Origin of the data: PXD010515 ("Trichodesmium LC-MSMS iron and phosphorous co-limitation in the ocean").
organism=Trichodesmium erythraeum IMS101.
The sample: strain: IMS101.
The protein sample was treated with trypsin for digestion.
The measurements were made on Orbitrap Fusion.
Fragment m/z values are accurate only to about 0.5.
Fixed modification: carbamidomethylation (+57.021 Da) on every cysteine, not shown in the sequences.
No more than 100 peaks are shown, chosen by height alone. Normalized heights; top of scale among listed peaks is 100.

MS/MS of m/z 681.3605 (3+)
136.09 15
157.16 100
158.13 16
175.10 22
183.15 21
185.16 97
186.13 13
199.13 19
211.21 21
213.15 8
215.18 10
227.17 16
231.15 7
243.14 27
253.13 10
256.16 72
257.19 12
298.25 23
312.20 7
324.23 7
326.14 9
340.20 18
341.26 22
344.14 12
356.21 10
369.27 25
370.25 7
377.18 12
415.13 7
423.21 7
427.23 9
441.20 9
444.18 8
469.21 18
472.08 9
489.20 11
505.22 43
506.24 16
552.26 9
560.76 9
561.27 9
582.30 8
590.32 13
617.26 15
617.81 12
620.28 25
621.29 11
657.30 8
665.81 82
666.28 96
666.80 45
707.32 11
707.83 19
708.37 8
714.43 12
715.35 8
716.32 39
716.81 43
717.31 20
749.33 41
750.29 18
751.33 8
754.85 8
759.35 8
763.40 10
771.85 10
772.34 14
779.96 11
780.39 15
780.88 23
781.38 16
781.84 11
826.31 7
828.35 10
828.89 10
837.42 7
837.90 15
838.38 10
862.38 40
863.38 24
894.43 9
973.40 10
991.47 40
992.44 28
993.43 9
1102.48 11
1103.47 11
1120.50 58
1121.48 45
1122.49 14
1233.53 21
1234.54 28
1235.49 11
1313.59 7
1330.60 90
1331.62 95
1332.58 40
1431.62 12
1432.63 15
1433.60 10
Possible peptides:
* AIALLETPLEELEDKSDR (99%)
Mods: none | Formula: C88H148N22O33 | Calculated mass: 2041.0579 Da | Intensity explained: 52% | Cleavages seen: 15 of 17 | Protein: PBS lyase HEAT-like repeat (Tery_0990, Q117F4) | Organism: Trichodesmium erythraeum | Measured neutral mass: 2041.060 Da | Order not fixed by the main ion series: A1-I2, S16-D17
Fragment matches: y1 +R 175.10; y3 +SD 377.18; y4 +K 505.22; y4++ 253.13; y5 +D 620.28; y6 +E 749.33; y7 +L 862.38; y8 +E 991.47; y9 +E 1120.50; y9++ 560.76; y10 +L 1233.53; y10++ 617.26; y11 +P 1330.60; y11++ 666.28; y11+++ 444.18; y12 +T 1431.62; y12++ 716.81; y13++ +E 780.88; y14++ +L 837.90; y15++ +L 894.43; b2 +AI 185.16; b3 +A 256.16; b4 +L 369.27; y8-H2O 973.40; y11-NH3 1313.59; a2 157.16; a4 341.26; b4 iso1 370.25; y4 iso1 506.24; y5 iso1 621.29; y6 iso1 750.29; y7 iso1 863.38; y8 iso1 992.44; y9 iso1 1121.48